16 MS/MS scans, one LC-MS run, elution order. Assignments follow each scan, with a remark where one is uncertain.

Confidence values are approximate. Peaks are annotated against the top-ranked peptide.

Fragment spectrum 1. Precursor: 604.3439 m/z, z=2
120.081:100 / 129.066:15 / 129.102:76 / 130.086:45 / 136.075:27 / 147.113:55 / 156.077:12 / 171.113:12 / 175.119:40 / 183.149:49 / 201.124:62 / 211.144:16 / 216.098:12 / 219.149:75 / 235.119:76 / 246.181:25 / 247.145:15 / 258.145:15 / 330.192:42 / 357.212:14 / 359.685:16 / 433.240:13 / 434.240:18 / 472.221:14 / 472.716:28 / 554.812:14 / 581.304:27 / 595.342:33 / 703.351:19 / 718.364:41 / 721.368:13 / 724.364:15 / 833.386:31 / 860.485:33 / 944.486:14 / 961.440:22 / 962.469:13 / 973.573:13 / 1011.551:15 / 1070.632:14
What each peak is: 147.113 (y1), 246.181 (y2), 860.485 (y8), 973.573 (y9), 1070.632 (y10), 235.119 (b2), 721.368 (b7), 129.102 (y1-H2O), 130.086 (y1-NH3), 357.212 (y3-NH3), 330.192 (b3-H2O), 703.351 (b7-H2O), 944.486 (b9-H2O), 595.342 (precursor-H2O 2+)
Proposed peptides: {"HPLSASQIQVK": "99%"}
Molecular formula: C53H90N16O16
Calculated monoisotopic mass: 1206.6721 Da
Precursor error: +1.0 ppm
Explained intensity: 40%
From protein: Spectrin alpha chain, non-erythrocytic 1 (Sptan1, P16546)
Species: Mus musculus
Termini: one end was not made by the enzyme

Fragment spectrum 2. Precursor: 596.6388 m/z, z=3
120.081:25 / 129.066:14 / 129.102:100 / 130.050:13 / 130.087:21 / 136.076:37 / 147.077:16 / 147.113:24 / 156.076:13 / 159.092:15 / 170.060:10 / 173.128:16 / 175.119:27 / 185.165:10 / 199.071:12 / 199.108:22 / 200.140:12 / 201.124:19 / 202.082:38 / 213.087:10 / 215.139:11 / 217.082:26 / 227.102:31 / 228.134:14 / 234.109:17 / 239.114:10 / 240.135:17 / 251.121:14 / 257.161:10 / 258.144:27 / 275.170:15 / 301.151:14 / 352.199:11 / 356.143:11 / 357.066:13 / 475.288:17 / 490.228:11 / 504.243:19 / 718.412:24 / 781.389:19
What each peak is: 147.113 (y1), 275.170 (y2), 475.288 (y4), 718.412 (y7), 129.102 (y1-H2O), 130.087 (y1-NH3), 257.161 (y2-H2O), 258.144 (y2-NH3)
Proposed peptides: {"QESEKPEELGSVTVQK": "90%"}
Molecular formula: C75H126N20O30
Calculated monoisotopic mass: 1786.8949 Da
Precursor error: -0.2 ppm
Explained intensity: 30%
From protein: Mitochondrial carrier homolog 2 (Mtch2, Q791V5)
Species: Mus musculus
Termini: one end was not made by the enzyme

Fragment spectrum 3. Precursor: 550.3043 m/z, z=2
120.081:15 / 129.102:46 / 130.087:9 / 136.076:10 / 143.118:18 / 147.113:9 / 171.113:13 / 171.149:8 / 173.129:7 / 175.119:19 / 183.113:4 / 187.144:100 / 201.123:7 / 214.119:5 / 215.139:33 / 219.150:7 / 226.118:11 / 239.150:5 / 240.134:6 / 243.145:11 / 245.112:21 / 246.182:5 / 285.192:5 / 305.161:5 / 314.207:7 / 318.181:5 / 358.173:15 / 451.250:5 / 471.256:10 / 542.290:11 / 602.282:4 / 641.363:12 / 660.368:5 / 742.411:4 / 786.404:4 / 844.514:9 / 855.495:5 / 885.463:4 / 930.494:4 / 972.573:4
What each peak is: 245.112 (y2), 602.282 (y5), 786.404 (y7), 885.463 (y8), 215.139 (b2), 314.207 (b3), 855.495 (b8), 187.144 (a2), 358.173 (NKD internal), 471.256 (INKD internal)
Proposed peptides: {"TIVAINKDPE": "55%"}

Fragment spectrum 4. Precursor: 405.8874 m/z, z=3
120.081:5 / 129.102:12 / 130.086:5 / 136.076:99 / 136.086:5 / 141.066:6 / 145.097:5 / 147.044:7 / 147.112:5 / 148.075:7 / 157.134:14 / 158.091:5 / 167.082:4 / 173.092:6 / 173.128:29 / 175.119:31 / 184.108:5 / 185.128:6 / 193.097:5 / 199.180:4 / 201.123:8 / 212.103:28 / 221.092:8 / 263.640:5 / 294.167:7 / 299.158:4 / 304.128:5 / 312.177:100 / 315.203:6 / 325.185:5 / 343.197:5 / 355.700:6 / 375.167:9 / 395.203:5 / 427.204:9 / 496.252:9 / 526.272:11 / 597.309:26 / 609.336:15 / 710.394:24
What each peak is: 175.119 (y1), 312.177 (y2), 427.204 (y3), 526.272 (y4), 263.640 (y4 2+), 597.309 (y5), 299.158 (y5 2+), 710.394 (y6), 355.700 (y6 2+), 221.092 (b2), 158.091 (y1-NH3), 294.167 (y2-H2O), 304.128 (b3-H2O), 375.167 (b4-H2O), 193.097 (a2), 145.097 (TA-CO internal), 157.134 (AI-CO internal), 173.092 (TA internal), 185.128 (AI internal), 343.197 (GTAI internal), 136.076 (Y immonium)
Proposed peptides: {"YGTAILAVDHR": "99%"}
Molecular formula: C54H86N16O16
Calculated monoisotopic mass: 1214.6408 Da
Precursor error: -0.3 ppm
Explained intensity: 70%
From protein: Quinone oxidoreductase-like protein 2 (Cryzl2, Q3UNZ8)
Species: Mus musculus
Termini: one end was not made by the enzyme

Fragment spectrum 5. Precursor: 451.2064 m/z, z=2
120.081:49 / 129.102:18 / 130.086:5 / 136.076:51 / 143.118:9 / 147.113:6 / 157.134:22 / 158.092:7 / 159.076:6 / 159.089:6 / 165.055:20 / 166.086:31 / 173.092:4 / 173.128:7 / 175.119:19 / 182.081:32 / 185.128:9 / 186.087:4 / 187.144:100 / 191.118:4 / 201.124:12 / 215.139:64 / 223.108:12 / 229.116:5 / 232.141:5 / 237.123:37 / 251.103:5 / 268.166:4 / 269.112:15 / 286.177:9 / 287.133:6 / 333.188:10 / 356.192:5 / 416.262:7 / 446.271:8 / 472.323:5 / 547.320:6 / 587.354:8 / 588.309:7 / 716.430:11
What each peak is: 182.081 (y1), 269.112 (y2), 159.076 (b2), 287.133 (b3), 251.103 (y2-H2O), 120.081 (F immonium), 136.076 (Y immonium)
Proposed peptides: {"TGQAAGFSY": "55%"}

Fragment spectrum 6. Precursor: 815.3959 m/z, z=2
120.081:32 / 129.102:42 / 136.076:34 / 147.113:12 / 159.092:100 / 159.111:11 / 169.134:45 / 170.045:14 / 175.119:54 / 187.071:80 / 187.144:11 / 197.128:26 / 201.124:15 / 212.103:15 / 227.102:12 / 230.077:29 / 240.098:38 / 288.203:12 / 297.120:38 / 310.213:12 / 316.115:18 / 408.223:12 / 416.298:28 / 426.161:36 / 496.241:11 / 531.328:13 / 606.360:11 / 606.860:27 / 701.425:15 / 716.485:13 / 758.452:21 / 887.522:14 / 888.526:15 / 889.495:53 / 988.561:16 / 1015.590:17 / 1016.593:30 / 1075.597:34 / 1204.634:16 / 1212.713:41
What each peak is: 175.119 (y1), 288.203 (y2), 416.298 (y3), 531.328 (y4), 758.452 (y6), 889.495 (y7), 988.561 (y8), 1075.597 (y9), 1204.634 (y10), 240.098 (b3), 297.120 (b4), 426.161 (b5), 212.103 (a3), 316.115 (GEE internal)
Proposed peptides: {"AN[Ammonia-loss]AGEESVMNLDKLR": "70%"}

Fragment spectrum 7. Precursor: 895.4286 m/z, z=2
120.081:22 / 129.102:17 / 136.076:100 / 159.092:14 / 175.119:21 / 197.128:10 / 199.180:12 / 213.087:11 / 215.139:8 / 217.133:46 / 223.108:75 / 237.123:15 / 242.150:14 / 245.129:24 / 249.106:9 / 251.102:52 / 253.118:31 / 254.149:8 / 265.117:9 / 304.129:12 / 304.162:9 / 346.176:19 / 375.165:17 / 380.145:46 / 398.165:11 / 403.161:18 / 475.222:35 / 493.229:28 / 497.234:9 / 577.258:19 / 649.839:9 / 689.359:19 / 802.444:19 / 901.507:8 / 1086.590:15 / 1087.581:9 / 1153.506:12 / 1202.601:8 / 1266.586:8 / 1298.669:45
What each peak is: 253.118 (y2), 1153.506 (b9), 577.258 (b9 2+), 1266.586 (b10), 1202.601 (b10-CH4SO), 136.076 (Y immonium), 159.092 (W immonium)
Proposed peptides: {"WM[Oxidation]HPSQELQIIGTYA": "45%"}

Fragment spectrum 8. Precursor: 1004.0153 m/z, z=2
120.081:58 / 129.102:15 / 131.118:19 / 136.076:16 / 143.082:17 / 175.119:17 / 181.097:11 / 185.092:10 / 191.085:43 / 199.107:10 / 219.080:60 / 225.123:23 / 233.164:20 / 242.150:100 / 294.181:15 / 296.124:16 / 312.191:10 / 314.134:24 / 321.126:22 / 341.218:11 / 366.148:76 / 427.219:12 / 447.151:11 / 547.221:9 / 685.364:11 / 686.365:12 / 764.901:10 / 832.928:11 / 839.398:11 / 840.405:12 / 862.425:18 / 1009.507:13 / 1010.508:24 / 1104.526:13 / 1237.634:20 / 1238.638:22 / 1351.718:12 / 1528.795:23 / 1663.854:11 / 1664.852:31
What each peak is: 862.425 (y8), 1104.526 (y10), 1528.795 (y14), 764.901 (y14 2+), 219.080 (b2), 366.148 (b3), 129.102 (y1-H2O), 191.085 (a2), 294.181 (IPT-H2O internal), 312.191 (IPT internal), 341.218 (LLN internal), 120.081 (F immonium)
Proposed peptides: {"SMFIPTLLNQGTTAQQEK": "85%"}
Molecular formula: C87H143N23O29S
Calculated monoisotopic mass: 2006.0143 Da
Precursor error: +0.9 ppm
Explained intensity: 40%
From protein: Peroxisomal acyl-coenzyme A oxidase 1 (Acox1, Q9R0H0)
Species: Mus musculus
Termini: one end was not made by the enzyme

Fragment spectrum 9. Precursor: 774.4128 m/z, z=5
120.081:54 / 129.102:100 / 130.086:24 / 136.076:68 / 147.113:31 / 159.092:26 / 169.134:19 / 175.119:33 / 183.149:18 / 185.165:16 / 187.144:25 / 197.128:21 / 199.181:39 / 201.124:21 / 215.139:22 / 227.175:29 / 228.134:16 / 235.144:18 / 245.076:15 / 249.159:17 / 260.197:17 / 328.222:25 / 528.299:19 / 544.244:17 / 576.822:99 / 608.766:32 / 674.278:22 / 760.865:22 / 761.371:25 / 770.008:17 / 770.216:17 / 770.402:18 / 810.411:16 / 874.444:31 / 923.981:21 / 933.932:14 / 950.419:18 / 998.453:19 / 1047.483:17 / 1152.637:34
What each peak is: 175.119 (y1), 528.299 (y10 2+), 1152.637 (y11), 576.822 (y11 2+), 810.411 (b15 2+), 874.444 (b16 2+), 923.981 (b17 2+), 120.081 (F immonium), 136.076 (Y immonium)
Proposed peptides: {"VKPGYLGTAFAHYDVQVIDEQGNVLPPGKEGDIAIR picked at isotope +1": "55%"}

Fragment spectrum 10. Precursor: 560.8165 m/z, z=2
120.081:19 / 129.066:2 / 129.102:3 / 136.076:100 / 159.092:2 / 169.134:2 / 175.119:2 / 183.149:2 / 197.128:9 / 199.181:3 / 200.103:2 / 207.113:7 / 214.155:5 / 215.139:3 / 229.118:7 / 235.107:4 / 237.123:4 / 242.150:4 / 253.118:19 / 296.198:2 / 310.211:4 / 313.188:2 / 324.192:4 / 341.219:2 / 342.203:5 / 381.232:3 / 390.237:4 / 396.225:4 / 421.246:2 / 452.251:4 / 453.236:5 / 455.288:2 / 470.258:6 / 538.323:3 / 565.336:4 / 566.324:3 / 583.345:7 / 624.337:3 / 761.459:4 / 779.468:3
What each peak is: 253.118 (y2), 242.150 (b2), 341.219 (b3), 470.258 (b4), 583.345 (b5), 235.107 (y2-H2O), 324.192 (b3-NH3), 452.251 (b4-H2O), 453.236 (b4-NH3), 565.336 (b5-H2O), 779.468 (b7-H2O), 214.155 (a2), 197.128 (LT-H2O internal), 215.139 (LT internal), 229.118 (VE internal), 342.203 (IVE internal), 455.288 (IVEI internal), 136.076 (Y immonium)
Proposed peptides: {"QIVEILTAYA": "99%"}
Molecular formula: C52H85N11O16
Calculated monoisotopic mass: 1119.6176 Da
Precursor error: +0.8 ppm
Explained intensity: 70%
From protein: MICOS complex subunit Mic60 (Immt, Q8CAQ8)
Species: Mus musculus
Termini: one end was not made by the enzyme

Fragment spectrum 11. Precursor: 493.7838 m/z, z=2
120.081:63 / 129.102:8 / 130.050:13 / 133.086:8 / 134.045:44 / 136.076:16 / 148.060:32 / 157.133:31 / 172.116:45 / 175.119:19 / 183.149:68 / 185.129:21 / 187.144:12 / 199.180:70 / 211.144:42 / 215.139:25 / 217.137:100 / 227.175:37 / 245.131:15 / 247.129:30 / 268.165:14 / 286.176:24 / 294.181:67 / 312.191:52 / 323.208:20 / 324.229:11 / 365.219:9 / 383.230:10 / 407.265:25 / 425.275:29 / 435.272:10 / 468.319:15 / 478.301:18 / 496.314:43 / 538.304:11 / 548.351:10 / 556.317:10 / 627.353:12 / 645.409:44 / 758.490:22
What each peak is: 134.045 (y1), 247.129 (y2), 245.131 (b2), 556.317 (b5), 538.304 (b5-H2O), 217.137 (a2)
Proposed peptides: {"MIPITLALD": "75%"}

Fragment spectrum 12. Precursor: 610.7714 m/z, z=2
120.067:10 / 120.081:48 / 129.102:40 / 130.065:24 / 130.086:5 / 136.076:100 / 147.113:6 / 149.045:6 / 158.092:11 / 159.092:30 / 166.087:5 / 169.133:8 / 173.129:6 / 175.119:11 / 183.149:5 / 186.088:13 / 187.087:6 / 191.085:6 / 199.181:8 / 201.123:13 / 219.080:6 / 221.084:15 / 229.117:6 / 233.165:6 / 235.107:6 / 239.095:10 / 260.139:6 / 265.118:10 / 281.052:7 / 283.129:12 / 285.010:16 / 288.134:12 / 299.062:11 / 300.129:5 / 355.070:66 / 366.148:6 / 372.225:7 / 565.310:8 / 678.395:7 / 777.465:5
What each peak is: 120.067 (y1), 283.129 (y2), 186.088 (b2), 300.129 (b3), 265.118 (y2-H2O), 158.092 (a2), 260.139 (TW-CO internal), 288.134 (TW internal), 120.081 (F immonium), 136.076 (Y immonium), 159.092 (W immonium)
Proposed peptides: {"NANFGFTWYT": "45%"}

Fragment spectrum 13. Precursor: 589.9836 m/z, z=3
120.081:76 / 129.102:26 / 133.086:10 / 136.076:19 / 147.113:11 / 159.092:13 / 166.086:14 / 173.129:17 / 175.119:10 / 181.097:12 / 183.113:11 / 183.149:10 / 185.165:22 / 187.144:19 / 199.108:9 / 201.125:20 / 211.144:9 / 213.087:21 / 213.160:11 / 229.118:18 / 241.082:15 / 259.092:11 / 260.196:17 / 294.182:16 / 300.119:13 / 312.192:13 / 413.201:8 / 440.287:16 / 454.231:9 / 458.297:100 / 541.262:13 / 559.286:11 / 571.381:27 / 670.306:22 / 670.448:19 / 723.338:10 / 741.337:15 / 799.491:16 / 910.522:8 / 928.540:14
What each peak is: 147.113 (y1), 260.196 (y2), 458.297 (y4), 571.381 (y5), 670.448 (y6), 799.491 (y7), 928.540 (y8), 300.119 (b3), 413.201 (b4), 541.262 (b5), 670.306 (b6), 741.337 (b7), 129.102 (y1-H2O), 440.287 (y4-H2O), 910.522 (y8-H2O), 181.097 (PT-H2O internal), 183.149 (LP-CO internal), 185.165 (VL-CO internal), 199.108 (PT internal), 201.125 (DL-CO internal), 211.144 (LP internal), 213.087 (PD internal), 213.160 (VL internal), 229.118 (DL internal), 241.082 (EE-H2O internal), 259.092 (EE internal), 294.182 (LPT-H2O internal), 312.192 (LPT internal), 454.231 (PDLQ internal)
Proposed peptides: {"SPDLQEAVEEVLPTLK": "99%"}
Molecular formula: C78H130N18O28
Calculated monoisotopic mass: 1766.9302 Da
Precursor error: -0.7 ppm
Explained intensity: 71%
From protein: Long-chain fatty acid transport protein 2 (Slc27a2, O35488)
Species: Mus musculus
Termini: one end was not made by the enzyme

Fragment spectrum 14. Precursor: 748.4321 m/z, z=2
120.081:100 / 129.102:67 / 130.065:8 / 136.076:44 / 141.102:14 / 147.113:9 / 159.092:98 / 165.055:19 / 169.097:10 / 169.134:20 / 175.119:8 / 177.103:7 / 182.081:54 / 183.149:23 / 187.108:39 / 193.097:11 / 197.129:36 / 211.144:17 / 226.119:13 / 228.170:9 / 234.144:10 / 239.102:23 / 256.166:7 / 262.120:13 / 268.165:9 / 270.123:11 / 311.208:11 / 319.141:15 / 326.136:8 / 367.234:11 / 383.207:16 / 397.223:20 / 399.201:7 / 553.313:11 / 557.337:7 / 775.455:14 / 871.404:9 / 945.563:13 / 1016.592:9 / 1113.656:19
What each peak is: 147.113 (y1), 234.144 (y2), 775.455 (y7), 945.563 (y9), 1016.592 (y10), 1113.656 (y11), 557.337 (y11 2+), 197.129 (b2), 383.207 (b3), 129.102 (y1-H2O), 169.134 (a2), 226.119 (PAG internal), 159.092 (W immonium)
Proposed peptides: {"[Delta:H(2)C(2)]-LGWPAGITLDLVSK": "85%"}
Calculated monoisotopic mass: 1494.8446 Da
Precursor error: +3.4 ppm
Explained intensity: 39%
From protein: Low-density lipoprotein receptor-related protein 2 (Lrp2, A2ARV4)
Species: Mus musculus

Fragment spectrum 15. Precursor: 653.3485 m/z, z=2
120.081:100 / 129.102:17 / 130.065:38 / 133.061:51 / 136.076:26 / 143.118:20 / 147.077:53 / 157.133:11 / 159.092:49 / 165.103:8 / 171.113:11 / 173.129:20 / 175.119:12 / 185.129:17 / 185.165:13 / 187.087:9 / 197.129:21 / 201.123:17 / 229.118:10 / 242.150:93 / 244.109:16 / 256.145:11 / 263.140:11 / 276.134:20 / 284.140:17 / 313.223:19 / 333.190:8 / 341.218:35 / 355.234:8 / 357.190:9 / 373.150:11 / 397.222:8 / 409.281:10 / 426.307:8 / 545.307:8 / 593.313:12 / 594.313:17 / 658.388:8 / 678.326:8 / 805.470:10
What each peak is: 147.077 (y2), 242.150 (b3), 341.218 (b4), 313.223 (a4), 357.190 (GWL internal), 373.150 (EGW internal), 136.076 (Y immonium), 159.092 (W immonium)
Proposed peptides: {"GALVLGYEGWLAG": "50%"}

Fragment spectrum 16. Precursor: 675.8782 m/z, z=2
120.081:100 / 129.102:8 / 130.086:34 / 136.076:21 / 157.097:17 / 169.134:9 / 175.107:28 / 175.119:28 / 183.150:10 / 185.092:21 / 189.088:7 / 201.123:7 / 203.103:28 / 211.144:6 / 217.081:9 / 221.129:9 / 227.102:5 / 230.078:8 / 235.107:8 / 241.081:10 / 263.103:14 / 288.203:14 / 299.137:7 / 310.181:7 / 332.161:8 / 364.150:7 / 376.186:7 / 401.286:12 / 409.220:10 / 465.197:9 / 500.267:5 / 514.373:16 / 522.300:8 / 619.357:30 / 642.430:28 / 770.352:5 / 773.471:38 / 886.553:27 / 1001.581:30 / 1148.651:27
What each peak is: 175.119 (y1), 288.203 (y2), 401.286 (y3), 514.373 (y4), 642.430 (y5), 773.471 (y6), 886.553 (y7), 1001.581 (y8), 1148.651 (y9), 203.103 (b2), 465.197 (b4), 185.092 (b2-H2O), 332.161 (b3-H2O), 175.107 (a2), 235.107 (FD-CO internal), 263.103 (FD internal), 364.150 (TFD internal), 376.186 (FDL internal), 120.081 (F immonium)
Proposed peptides: {"TTFDLMQILLR": "99%"}
Molecular formula: C61H103N15O17S
Calculated monoisotopic mass: 1349.7377 Da
Precursor error: +3.1 ppm
Explained intensity: 66%
From protein: Mitochondrial coenzyme A transporter SLC25A42 (Slc25a42, Q8R0Y8)
Species: Mus musculus
Termini: one end was not made by the enzyme

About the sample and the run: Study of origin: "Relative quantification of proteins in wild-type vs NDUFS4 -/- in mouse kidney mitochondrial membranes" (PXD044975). The origin of the sample is Mus musculus. Sample conditions: material: kidney mitochondrial membranes; genotype: wild type; health: healthy; time: age 4-5 weeks. Proteins were proteolysed with trypsin. MS instrument: Q Exactive HF | fragmentation: HCD.